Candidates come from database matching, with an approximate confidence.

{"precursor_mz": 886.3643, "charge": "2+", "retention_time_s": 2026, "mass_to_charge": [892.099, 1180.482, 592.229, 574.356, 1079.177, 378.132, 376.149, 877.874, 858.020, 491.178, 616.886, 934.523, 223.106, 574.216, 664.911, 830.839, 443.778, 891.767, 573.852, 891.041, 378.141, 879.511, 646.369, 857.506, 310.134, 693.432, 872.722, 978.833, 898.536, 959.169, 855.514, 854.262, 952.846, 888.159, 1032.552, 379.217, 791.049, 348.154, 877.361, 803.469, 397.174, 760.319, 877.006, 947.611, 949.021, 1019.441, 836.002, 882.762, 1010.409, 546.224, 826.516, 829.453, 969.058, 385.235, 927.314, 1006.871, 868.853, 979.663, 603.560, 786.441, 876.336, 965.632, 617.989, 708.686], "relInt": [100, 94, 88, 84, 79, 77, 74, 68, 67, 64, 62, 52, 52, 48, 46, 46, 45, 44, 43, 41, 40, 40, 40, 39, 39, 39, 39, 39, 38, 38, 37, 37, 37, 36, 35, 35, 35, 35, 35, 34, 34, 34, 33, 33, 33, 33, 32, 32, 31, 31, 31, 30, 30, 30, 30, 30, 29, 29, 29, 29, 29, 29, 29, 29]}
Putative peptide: [Acetyl]-ADFDTYDDRAYSSFG, high, 90%
Molecular formula: C78H102N18O30; Monoisotopic mass: 1770.7009 Da; Error: +7.4 ppm; Intensity explained: 23%; Backbone bonds with an ion: 6 of 14; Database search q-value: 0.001; Stretches of unproven order: A1-F3, Y6-Y11, F14-G15
Fragment matches: 1180.482 -> y10+, 592.229 -> b5+, 378.132 -> int. DFD, 376.149 -> b3+, 491.178 -> b4+, 223.106 -> y2+, 574.216 -> b5-H2O+, 310.134 -> y3+, 348.154 -> a3+, 877.361 -> precursor-H2O++, 397.174 -> y4+

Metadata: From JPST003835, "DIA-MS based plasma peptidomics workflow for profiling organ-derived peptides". In terms of species, the sample is from Mus musculus. Sample details: material: kidney; extract: endogenous peptide extract. The spectra come from peptides that were not subjected to protease digestion. Spectra from timsTOF HT.